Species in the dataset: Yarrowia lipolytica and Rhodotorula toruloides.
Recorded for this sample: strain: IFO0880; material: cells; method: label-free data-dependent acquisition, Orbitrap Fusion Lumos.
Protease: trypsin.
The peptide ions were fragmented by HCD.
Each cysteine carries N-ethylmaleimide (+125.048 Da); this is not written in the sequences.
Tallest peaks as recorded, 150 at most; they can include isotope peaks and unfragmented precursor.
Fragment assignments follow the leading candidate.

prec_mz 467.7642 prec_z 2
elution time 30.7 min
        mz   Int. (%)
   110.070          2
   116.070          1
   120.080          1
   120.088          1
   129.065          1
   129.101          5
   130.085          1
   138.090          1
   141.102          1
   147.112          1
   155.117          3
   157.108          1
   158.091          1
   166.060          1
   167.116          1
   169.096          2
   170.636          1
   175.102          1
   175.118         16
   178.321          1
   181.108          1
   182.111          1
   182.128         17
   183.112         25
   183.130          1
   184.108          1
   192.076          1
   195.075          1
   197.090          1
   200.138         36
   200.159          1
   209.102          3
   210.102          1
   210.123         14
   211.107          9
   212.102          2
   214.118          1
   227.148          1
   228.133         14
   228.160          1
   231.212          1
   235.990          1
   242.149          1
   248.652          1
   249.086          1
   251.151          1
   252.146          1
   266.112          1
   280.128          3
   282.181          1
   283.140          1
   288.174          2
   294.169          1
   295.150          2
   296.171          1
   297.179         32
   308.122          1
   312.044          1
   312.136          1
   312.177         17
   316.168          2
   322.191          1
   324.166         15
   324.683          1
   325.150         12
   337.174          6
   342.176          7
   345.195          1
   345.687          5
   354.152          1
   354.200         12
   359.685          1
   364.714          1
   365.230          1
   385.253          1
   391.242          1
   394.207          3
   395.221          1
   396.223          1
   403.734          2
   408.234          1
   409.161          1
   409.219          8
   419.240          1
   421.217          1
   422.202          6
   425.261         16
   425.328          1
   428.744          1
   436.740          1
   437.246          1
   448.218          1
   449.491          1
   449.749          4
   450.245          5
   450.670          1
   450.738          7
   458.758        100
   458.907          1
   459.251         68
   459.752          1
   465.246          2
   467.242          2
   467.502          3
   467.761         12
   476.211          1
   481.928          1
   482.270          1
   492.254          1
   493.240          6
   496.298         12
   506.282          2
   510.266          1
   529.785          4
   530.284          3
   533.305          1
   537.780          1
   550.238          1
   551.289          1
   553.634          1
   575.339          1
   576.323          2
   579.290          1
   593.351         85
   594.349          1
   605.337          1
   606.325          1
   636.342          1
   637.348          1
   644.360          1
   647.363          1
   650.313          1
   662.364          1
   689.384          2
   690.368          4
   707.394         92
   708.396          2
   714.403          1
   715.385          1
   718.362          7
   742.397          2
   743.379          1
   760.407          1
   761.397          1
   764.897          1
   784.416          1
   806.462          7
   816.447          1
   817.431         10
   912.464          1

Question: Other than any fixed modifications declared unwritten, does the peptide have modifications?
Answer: Nope.

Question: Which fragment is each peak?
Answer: 175.118 = y1 +R | 312.177 = y2 +H | 425.261 = y3 +L | 496.298 = y4 +A | 248.652 = y4^2 | 593.351 = y5 +P | 297.179 = y5^2 | 707.394 = y6 +N | 354.200 = y6^2 | 806.462 = y7 +V | 403.734 = y7^2 | 228.133 = b2 +QV | 342.176 = b3 +N | 510.266 = b5 +PA | 760.407 = b7 +LH | 157.108 = y1-H2O | 158.091 = y1-NH3 | 294.169 = y2-H2O | 295.150 = y2-NH3 | 408.234 = y3-NH3 | 576.323 = y5-NH3 | 690.368 = y6-NH3 | 345.687 = y6-NH3^2 | 395.221 = y7-NH3^2 | 210.123 = b2-H2O | 211.107 = b2-NH3 | 324.166 = b3-H2O | 325.150 = b3-NH3 | 421.217 = b4-H2O | 422.202 = b4-NH3 | 492.254 = b5-H2O | 493.240 = b5-NH3 | 605.337 = b6-H2O | 606.325 = b6-NH3 | 742.397 = b7-H2O | 743.379 = b7-NH3 | 200.138 = a2 | 482.270 = a5 | 458.758 = precursor-H2O^2 | 459.251 = precursor-NH3^2 | 467.761 = precursor^2 | 141.102 = int PA-CO | 169.096 = int PA | 184.108 = int NP-CO | 212.102 = int NP | 214.118 = int VN | 251.151 = int LH | 282.181 = int PAL | 283.140 = int NPA | 396.223 = int NPAL | 419.240 = int PALH | 110.070 = imm(H) | 459.752 = precursor-NH3^2 13C | 594.349 = y5 13C | 708.396 = y6 13C

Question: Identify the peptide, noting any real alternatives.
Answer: QVNPALHR 99%